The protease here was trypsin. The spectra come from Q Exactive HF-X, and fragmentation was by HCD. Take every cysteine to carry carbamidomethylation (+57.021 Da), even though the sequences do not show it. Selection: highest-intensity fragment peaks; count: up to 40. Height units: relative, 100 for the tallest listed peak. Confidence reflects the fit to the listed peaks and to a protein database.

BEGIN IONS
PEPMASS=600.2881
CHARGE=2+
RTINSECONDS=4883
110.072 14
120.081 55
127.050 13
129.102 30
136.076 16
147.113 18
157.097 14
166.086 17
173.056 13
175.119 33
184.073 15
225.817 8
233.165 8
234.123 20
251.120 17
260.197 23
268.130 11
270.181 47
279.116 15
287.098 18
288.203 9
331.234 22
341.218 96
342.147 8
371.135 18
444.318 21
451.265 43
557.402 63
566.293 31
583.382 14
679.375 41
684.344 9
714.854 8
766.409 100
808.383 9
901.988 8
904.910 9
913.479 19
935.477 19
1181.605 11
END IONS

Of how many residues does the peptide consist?
Residues: 10.

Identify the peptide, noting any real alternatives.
{"GDNFSLDYLR": "very high"}

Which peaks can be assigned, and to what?
mz,ion
175.119,y1
288.203,y2
451.265,y3
566.293,y4
679.375,y5
766.409,y6
913.479,y7
173.056,b2
287.098,b3
120.081,imm. F
136.076,imm. Y

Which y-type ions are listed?
y1, y2, y3, y4, y5, y6 and y7.